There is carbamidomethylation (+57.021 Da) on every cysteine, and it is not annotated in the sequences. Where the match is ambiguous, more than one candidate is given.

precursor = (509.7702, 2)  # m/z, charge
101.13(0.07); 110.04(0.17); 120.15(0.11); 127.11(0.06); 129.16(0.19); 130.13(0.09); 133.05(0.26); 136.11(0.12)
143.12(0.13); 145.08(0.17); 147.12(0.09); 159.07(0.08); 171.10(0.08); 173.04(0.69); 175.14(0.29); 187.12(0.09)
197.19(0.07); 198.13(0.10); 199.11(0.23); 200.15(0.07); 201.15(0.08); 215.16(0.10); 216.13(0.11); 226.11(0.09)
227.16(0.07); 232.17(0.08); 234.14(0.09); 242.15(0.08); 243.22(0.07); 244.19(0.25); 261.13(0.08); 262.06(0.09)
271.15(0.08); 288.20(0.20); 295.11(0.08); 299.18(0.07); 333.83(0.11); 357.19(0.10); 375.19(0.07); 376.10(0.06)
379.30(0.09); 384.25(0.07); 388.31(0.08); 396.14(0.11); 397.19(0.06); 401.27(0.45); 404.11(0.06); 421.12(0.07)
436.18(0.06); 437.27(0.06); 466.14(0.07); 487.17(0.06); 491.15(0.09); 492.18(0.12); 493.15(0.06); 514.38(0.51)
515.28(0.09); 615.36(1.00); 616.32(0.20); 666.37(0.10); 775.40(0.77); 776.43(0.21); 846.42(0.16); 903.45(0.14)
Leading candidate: N(deam)GACTIILR
Confidence: 99%
Modifications: deamidation on N1
Formula: C42H75N13O14S
Theoretical neutral mass: 1017.5277 Da
Cleavages seen: 8 of 8
Residues the ladder does not order: none
Identified fragments:
* 145.08 = a2
* 173.04 = b2
* 175.14 = y1
* 216.13 = a3
* 226.11 = b3-H2O
* 244.19 = b3
* 271.15 = y2-NH3
* 288.20 = y2
* 384.25 = y3-NH3
* 388.31 = y6 2+
* 401.27 = y3
* 404.11 = b4
* 487.17 = b5-H2O
* 514.38 = y4
* 515.28 = y4 13C
* 615.36 = y5
* 616.32 = y5 13C
* 775.40 = y6
* 776.43 = y6 13C
* 846.42 = y7
* 903.45 = y8

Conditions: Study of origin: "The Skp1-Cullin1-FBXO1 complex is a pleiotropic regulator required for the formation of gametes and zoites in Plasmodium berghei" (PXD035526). Biological source: Plasmodium berghei anka. Sample conditions: strain: ANKA; extract: anti-HA co-immunoprecipitation. The fragment scans are low resolution (about ±0.5 m/z).